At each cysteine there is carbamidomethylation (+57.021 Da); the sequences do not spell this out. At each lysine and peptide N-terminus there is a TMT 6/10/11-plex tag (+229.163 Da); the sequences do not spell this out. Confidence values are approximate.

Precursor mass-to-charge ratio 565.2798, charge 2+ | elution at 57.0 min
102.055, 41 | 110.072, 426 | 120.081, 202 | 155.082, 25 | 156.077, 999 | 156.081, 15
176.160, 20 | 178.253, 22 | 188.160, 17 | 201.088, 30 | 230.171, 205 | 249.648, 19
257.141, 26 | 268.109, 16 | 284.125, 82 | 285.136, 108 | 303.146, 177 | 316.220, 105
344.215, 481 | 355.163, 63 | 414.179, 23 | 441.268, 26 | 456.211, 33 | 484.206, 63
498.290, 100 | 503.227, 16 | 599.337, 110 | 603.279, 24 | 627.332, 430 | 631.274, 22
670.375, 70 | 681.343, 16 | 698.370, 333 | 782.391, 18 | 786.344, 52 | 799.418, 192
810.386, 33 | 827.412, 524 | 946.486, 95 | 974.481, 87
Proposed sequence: NPGEAEFH, probability 0.99
Modified residues: only the fixed ones
Precursor mass error: +4.2 ppm
Backbone bonds with an ion: 7 of 7
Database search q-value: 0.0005
Source protein: Glutamate dehydrogenase (Dhaf_4852, B8G0B1)
Location: 15-22
Taxon: Desulfitobacterium hafniense
Neutral mass: 1128.545 Da
Termini: one end was not made by the enzyme
Labelled peaks: 102.06 -> immonium E, 110.07 -> immonium H, 120.08 -> immonium F, 155.08 -> internal PG, 156.08 -> y1, 201.09 -> internal EA, 230.17 -> cleaved tag, 284.13 -> internal PGE, 285.14 -> y2-H2O, 303.15 -> y2, 316.22 -> a1, 344.22 -> b1, 355.16 -> internal PGEA, 414.18 -> y3-H2O, 441.27 -> b2, 484.21 -> internal PGEAE, 498.29 -> b3, 503.23 -> y4, 599.34 -> a4, 627.33 -> b4, 631.27 -> internal PGEAEF, 670.38 -> a5, 681.34 -> b5-NH3, 698.37 -> b5, 786.34 -> y7, 799.42 -> a6, 810.39 -> b6-NH3, 827.41 -> b6, 946.49 -> a7, 974.48 -> b7

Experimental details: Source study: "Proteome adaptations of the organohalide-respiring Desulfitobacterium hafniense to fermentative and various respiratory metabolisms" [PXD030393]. The sample was taken from Desulfitobacterium hafniense DCB-2. Recorded for this sample: strain: DCB-2; material: cells; extract: OFF-Gel peptide fraction; fraction: 02. Proteins were subjected to digestion with trypsin. Instrument and fragmentation method: Orbitrap Fusion Lumos, HCD.